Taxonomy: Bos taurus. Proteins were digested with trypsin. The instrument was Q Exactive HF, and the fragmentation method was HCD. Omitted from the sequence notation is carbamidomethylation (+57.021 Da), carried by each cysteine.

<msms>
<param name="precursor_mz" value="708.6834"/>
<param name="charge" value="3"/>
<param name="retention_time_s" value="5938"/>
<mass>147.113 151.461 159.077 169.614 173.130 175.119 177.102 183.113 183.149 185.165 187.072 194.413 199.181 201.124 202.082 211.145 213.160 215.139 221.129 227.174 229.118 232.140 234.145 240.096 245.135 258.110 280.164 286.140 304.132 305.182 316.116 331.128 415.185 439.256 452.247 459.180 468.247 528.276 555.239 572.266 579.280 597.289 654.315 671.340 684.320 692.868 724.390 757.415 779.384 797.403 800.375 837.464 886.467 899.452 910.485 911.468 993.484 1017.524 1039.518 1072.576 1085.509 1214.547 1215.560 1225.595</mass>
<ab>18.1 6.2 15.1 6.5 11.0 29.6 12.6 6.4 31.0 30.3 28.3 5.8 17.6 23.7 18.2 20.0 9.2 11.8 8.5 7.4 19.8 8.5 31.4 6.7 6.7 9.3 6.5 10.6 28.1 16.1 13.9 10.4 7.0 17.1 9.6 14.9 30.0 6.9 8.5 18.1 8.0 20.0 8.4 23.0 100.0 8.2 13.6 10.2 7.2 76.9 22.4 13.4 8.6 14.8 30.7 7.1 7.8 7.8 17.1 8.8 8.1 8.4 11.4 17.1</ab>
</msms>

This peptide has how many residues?
Residue count: 19.

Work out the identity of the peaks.
147.113 (y1 +K), 234.145 (y2 +S), 305.182 (y3 +A), 468.247 (y4 +Y), 597.289 (y5 +E), 684.320 (y6 +S), 797.403 (y7 +I), 910.485 (y8 +L), 1039.518 (y9 +E), 1225.595 (y11 +GE), 202.082 (b2 +NS), 331.128 (b3 +E), 459.180 (b4 +Q), 572.266 (b5 +I), 671.340 (b6 +V), 800.375 (b7 +E), 899.452 (b8 +V), 1085.509 (b10 +GE), 1214.547 (b11 +E), 579.280 (y5-H2O), 779.384 (y7-H2O), 555.239 (b5-NH3), 654.315 (b6-NH3), 159.077 (internal AS), 173.130 (internal IS-CO), 183.113 (internal IS-H2O), 185.165 (internal IV-CO), 187.072 (internal GE), 199.181 (internal LI-CO), 201.124 (internal IS), 213.160 (internal IV), 227.174 (internal LI), 229.118 (internal VE), 240.096 (internal EQ-H2O), 258.110 (internal EQ), 286.140 (internal EVG), 316.116 (internal GEE), 415.185 (internal EVGE), 1215.560 (b11 iso1)

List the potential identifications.
NSEQIVEVGEELISEYASK
Chance of being right: 99%